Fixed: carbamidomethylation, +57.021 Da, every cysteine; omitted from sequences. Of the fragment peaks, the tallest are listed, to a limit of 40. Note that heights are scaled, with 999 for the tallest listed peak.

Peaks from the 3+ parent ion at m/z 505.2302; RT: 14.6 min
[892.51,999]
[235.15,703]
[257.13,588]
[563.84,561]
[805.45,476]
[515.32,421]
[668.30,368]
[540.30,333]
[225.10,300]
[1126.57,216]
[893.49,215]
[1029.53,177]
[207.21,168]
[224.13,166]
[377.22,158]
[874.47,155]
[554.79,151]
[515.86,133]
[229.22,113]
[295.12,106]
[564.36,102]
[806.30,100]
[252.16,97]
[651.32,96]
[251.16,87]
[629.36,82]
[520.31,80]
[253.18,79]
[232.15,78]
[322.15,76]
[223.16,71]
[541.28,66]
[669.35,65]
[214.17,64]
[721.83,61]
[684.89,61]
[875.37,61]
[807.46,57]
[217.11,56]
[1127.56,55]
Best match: AGQMPHSHQYSDR 90%
PTMs: none
Theoretical neutral mass: 1512.6528 Da
Share of listed intensity explained: 69%
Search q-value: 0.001
Protein match: Dual specificity tyrosine-phosphorylation-regulated kinase 1A (DYRK1A, Q13627)
Protein's organism: Homo sapiens
Observed mass: 1512.669 Da
Specificity: one end was not made by the enzyme
Explained peaks: 377.22 y3, 540.30 y4, 668.30 y5, 805.45 y6, 892.51 y7, 1029.53 y8, 515.32 y8²⁺, 1126.57 y9, 563.84 y9²⁺, 629.36 y10²⁺, 721.83 y12²⁺, 257.13 b3, 651.32 y5-NH3, 874.47 y7-H2O, 554.79 y9-H2O²⁺, 229.22 a3, 541.28 y4+i, 669.35 y5+i, 806.30 y6+i, 875.37 y7-H2O+i, 893.49 y7+i, 1127.56 y9+i

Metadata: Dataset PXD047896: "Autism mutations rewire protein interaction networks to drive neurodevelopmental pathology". The sample was prepared from Homo sapiens. Enzyme: trypsin. Fragmentation | HCD. The fragment scans are low resolution (about ±0.5 m/z).